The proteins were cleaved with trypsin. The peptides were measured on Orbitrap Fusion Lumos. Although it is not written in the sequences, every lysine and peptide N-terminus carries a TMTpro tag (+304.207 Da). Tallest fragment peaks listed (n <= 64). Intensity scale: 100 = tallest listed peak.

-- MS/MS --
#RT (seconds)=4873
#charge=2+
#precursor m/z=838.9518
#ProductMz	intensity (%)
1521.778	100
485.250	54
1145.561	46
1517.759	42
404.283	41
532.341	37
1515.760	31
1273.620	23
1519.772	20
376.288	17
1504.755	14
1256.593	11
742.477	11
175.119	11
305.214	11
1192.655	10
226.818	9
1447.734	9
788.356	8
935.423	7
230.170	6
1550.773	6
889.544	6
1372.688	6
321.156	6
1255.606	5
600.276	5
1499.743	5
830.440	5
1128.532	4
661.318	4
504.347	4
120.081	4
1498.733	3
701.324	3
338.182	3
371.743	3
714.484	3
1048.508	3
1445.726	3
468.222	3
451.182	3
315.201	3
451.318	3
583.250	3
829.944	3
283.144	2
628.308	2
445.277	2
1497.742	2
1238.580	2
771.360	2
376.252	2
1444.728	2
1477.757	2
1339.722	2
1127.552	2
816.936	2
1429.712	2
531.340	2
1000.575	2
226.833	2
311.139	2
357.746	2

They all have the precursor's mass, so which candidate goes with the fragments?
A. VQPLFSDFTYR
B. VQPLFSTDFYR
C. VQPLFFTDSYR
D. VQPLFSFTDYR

B

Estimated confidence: 0.99
Marked peaks: y1 = 175.119, y2 = 338.182, y3 = 485.250, y4 = 600.276, y5 = 701.324, y6 = 788.356, y7 = 935.423, y8 = 1048.508, y9 = 1145.561, y10 = 1273.620, b1 = 404.283, b2 = 532.341, b4 = 742.477, b5 = 889.544, b8 = 1192.655, b9 = 1339.722, y2-NH3 = 321.156, y4-NH3 = 583.250, y9-H2O = 1127.552, y9-NH3 = 1128.532, y10-H2O = 1255.606, y10-NH3 = 1256.593, y10-H2O++ = 628.308, a1 = 376.288, a2 = 504.347, a4 = 714.484, p-H2O++ = 829.944, p-NH3++ = 830.440, int FY-CO = 283.144, int FY = 311.139, int FSTD = 451.182, int PLFSTD = 661.318, imm. F = 120.081, intact tag = 305.214